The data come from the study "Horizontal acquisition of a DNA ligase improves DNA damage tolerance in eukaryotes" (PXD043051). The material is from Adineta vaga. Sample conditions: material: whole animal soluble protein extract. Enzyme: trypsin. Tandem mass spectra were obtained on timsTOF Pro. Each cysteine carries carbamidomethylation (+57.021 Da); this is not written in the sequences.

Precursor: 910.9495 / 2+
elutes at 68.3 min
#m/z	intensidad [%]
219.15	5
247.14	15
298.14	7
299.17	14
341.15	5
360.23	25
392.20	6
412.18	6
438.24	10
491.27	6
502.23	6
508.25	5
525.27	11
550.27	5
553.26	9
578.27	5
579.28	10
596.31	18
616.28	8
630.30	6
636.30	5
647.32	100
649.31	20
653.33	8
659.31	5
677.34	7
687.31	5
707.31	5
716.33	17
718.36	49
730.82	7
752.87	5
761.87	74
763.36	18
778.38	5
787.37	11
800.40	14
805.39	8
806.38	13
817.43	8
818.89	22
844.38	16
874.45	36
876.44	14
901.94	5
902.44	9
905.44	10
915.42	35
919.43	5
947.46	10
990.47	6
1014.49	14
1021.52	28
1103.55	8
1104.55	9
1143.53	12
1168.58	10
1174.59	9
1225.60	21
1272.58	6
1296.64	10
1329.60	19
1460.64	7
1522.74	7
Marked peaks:
  392.20 y3 +NMK
  550.27 y5 +GT
  647.32 y6 +P
  718.36 y7 +A
  817.43 y8 +V
  874.45 y9 +G
  1021.52 y10 +F
  1168.58 y11 +F
  1225.60 y12 +G
  1296.64 y13 +A
  1522.74 y15 +PE
  761.87 y15²⁺
  818.89 y16²⁺ +N
  299.17 b3 +AIN
  525.27 b5 +PE
  596.31 b6 +A
  653.33 b7 +G
  800.40 b8 +F
  947.46 b9 +F
  1103.55 b11 +GV
  1174.59 b12 +A
  630.30 y6-NH3
  752.87 y15-H2O²⁺
  508.25 b5-NH3
  579.28 b6-NH3
  636.30 b7-NH3
  902.44 precursor-NH3²⁺
  298.14 internal PEA
  341.15 internal NPE
  412.18 internal NPEA
  502.23 internal PEAGF
Peptide: AINPEAGFFGVAPGTNMK (high)
Modifications: none
Formula: C82H125N21O24S
Calculated mass: 1819.8927 Da
Explained intensity: 60%
Backbone bonds with an ion: 12 of 17
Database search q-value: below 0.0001
Neutral mass: 1819.884 Da
Apparently also in the isolation window: VFLMGEEVAQYDGAYK [z=2] - b2 247.14, b3 360.23, y4 438.24, b4 491.27, y5 553.26, b6 677.34, y6 716.33, b7 806.38, y7 844.38, b8 905.44, y8 915.42, y9 1014.49, b10 1104.55, y10 1143.53, y11 1272.58, y12 1329.60, y13 1460.64